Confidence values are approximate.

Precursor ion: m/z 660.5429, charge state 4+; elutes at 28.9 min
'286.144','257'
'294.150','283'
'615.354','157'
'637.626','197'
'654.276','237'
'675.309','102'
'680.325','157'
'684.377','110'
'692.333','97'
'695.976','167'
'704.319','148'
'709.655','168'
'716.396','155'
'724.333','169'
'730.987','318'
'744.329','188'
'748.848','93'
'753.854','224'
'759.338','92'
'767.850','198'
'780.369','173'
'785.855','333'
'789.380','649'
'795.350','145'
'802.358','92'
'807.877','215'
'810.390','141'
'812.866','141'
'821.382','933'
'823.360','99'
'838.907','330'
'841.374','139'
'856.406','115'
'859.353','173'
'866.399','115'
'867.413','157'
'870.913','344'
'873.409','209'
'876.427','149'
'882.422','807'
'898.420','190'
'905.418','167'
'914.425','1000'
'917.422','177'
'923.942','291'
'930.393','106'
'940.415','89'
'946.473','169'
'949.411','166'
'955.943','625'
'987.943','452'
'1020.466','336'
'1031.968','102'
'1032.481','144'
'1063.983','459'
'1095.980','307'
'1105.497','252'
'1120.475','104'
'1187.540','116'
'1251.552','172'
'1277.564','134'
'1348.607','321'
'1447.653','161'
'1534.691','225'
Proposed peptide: GLDYSEM[+15.9949]SVAYRPSHADATYDM[+15.9949]K
Reliability: almost certain, 99%
PTMs: oxidation on M7 and oxidation on M22; Formula: C112H167N29O41S2; Share of listed intensity explained: 58%; Observed mass: 2638.142 Da; Residues the ladder does not order: G1-D3, S5-E6, P13-H15, A18-D21, M22-K23
Assigned peaks:
'286.144','257' (b3)
'294.150','283' (y2)
'615.354','157' (unassigned)
'637.626','197' (unassigned)
'654.276','237' (unassigned)
'675.309','102' (unassigned)
'680.325','157' (y6-CH4SO)
'684.377','110' (unassigned)
'692.333','97' (unassigned)
'695.976','167' (unassigned)
'704.319','148' (y12++)
'709.655','168' (unassigned)
'716.396','155' (unassigned)
'724.333','169' (unassigned)
'730.987','318' (y19+++)
'744.329','188' (y6)
'748.848','93' (unassigned)
'753.854','224' (y13-CH4SO++)
'759.338','92' (unassigned)
'767.850','198' (unassigned)
'780.369','173' (unassigned)
'785.855','333' (y13++)
'789.380','649' (y14-CH4SO++)
'795.350','145' (unassigned)
'802.358','92' (unassigned)
'807.877','215' (unassigned)
'810.390','141' (unassigned)
'812.866','141' (y14-NH3++)
'821.382','933' (y14++)
'823.360','99' (unassigned)
'838.907','330' (y15-CH4SO++)
'841.374','139' (unassigned)
'856.406','115' (unassigned)
'859.353','173' (y7)
'866.399','115' (y8-CH4SO)
'867.413','157' (unassigned)
'870.913','344' (y15++)
'873.409','209' (unassigned)
'876.427','149' (unassigned)
'882.422','807' (y16-CH4SO++)
'898.420','190' (unassigned)
'905.418','167' (y16-H2O++)
'914.425','1000' (y16++)
'917.422','177' (unassigned)
'923.942','291' (unassigned)
'930.393','106' (y8)
'940.415','89' (unassigned)
'946.473','169' (unassigned)
'949.411','166' (unassigned)
'955.943','625' (y17-CH4SO++)
'987.943','452' (y17++)
'1020.466','336' (unassigned)
'1031.968','102' (unassigned)
'1032.481','144' (unassigned)
'1063.983','459' (y19-CH4SO++)
'1095.980','307' (y19++)
'1105.497','252' (unassigned)
'1120.475','104' (unassigned)
'1187.540','116' (y11-CH4SO)
'1251.552','172' (y11)
'1277.564','134' (unassigned)
'1348.607','321' (unassigned)
'1447.653','161' (unassigned)
'1534.691','225' (unassigned)

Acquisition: Organism(s): Arabidopsis thaliana. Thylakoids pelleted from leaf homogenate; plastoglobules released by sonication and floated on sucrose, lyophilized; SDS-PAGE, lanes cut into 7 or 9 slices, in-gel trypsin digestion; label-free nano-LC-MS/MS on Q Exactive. Sample conditions: strain: Col-0; time: 2.5 weeks growth; medium: soil, 16 hour photoperiod. The protein sample was treated with trypsin for digestion. These spectra were measured on Q Exactive.